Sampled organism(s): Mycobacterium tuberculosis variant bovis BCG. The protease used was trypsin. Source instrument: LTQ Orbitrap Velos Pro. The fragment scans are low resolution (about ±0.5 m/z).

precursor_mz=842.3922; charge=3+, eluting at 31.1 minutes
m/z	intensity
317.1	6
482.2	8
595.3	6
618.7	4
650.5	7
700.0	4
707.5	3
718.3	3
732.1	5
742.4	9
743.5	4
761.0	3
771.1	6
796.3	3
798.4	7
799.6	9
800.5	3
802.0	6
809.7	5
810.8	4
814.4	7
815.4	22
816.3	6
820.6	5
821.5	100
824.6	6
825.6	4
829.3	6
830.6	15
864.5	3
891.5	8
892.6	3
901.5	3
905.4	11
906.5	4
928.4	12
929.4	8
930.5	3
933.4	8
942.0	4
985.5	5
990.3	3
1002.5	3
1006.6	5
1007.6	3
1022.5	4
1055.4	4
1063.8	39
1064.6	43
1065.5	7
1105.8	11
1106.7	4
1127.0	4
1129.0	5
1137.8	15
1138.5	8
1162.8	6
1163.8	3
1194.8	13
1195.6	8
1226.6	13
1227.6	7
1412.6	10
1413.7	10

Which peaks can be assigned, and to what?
{"482.2": "y(4)", "595.3": "y(5)", "650.5": "b(12)^2+", "732.1": "b(13)^2+", "742.4": "y(6)", "743.5": "y(6) isotope", "771.1": "y(13)^2+", "799.6": "y(14)^2+", "829.3": "b(7)", "905.4": "y(7)", "906.5": "y(7) isotope", "928.4": "b(8)", "929.4": "b(8) isotope", "942.0": "y(17)^2+", "985.5": "b(9)", "1022.5": "b(18)^2+", "1063.8": "y(19)^2+", "1137.8": "y(20)^2+", "1194.8": "y(21)^2+", "1226.6": "y(10)", "1227.6": "y(10) isotope", "1412.6": "y(12)", "1413.7": "y(12) isotope"}

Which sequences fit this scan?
{"HNM(+15.99)PFGEVGKGEYGTYFIGYSR": "99%"}

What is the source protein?
Dye-decolorizing peroxidase (dyp, I6Y4U9), residues 241 to 262.

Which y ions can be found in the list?
y4, y5, y6, y7, y10, y12, y13, y14, y17, y19, y20 and y21.

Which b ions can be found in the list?
b7, b8, b9, b12, b13 and b18.